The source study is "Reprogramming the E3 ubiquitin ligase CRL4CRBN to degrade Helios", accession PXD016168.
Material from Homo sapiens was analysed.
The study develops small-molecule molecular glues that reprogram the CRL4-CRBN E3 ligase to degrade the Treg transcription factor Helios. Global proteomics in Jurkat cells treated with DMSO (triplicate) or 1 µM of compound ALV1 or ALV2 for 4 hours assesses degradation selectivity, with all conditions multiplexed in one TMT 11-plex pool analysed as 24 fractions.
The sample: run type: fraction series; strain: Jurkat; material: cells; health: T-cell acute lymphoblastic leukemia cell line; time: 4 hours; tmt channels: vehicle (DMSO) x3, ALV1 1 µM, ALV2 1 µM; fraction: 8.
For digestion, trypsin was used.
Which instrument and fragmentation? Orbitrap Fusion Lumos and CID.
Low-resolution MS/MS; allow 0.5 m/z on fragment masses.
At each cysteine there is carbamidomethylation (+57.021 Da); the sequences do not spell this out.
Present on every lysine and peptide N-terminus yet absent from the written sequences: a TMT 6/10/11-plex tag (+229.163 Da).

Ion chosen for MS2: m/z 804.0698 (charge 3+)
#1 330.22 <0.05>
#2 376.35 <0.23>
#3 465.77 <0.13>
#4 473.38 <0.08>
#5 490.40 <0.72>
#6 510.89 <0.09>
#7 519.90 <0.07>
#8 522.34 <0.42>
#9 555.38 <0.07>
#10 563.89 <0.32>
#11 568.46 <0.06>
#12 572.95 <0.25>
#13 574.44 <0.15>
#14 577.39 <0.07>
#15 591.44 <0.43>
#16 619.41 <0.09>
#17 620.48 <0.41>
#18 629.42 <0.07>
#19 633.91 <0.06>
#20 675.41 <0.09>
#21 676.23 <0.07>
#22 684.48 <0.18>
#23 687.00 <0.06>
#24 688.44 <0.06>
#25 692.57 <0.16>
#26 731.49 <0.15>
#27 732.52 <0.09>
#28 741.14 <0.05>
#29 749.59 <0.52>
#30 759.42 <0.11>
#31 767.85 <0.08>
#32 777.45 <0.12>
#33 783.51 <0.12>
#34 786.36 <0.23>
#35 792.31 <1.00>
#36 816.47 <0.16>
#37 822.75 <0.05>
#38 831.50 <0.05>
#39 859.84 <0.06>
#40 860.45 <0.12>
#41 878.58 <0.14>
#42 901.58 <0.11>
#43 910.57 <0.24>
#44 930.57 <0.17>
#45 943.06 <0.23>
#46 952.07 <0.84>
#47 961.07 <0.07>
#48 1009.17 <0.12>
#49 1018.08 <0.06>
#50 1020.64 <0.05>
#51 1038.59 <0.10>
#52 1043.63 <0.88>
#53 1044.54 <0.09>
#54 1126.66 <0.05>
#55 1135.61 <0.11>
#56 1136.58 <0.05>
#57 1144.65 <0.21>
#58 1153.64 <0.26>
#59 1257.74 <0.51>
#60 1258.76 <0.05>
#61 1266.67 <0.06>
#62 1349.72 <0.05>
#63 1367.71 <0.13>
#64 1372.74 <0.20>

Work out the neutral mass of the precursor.
A neutral mass of 2409.188 Da follows from (m/z − 1.00728) × 3.

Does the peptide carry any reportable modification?
The answer is no.

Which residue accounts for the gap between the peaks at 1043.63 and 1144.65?
The peaks are 101.02 apart, matching threonine (T) with residue mass 101.05.

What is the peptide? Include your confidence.
1. DTQNQNITLDCEGTTNK: 99%

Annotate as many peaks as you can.
y1 +K (376.35), y2 +N (490.40), y3 +T (591.44), y4 +T (692.57), y5 +G (749.59), y6 +E (878.58), y7 +C (1038.59), y7 2+ (519.90), y8 +D (1153.64), y8 2+ (577.39), y9 +L (1266.67), y9 2+ (633.91), y10 +T (1367.71), y10 2+ (684.48), y11 2+ +I (741.14), b4 (688.44), b5 +Q (816.47), b6 +N (930.57), b6 2+ (465.77), b7 +I (1043.63), b7 2+ (522.34), b8 +T (1144.65), b8 2+ (572.95), b9 +L (1257.74), b9 2+ (629.42), b10 +D (1372.74), b10 2+ (687.00), b12 2+ +CE (831.50), b15 2+ +GTT (961.07), b16 2+ +N (1018.08), y2-NH3 (473.38), y5-H2O (731.49), y7-H2O (1020.64), y8-H2O (1135.61), y8-H2O 2+ (568.46), y10-H2O (1349.72), b8-H2O (1126.66), b8-H2O 2+ (563.89), b9-H2O 2+ (620.48), b14-H2O 2+ (901.58), b15-H2O 2+ (952.07), b16-H2O 2+ (1009.17), b3 or y3-NH3 (574.44), y10-H2O 2+ or y4-NH3 (675.41), b7 M+1 (1044.54), b9 M+1 (1258.76)

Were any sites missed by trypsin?
Missed cleavages: none.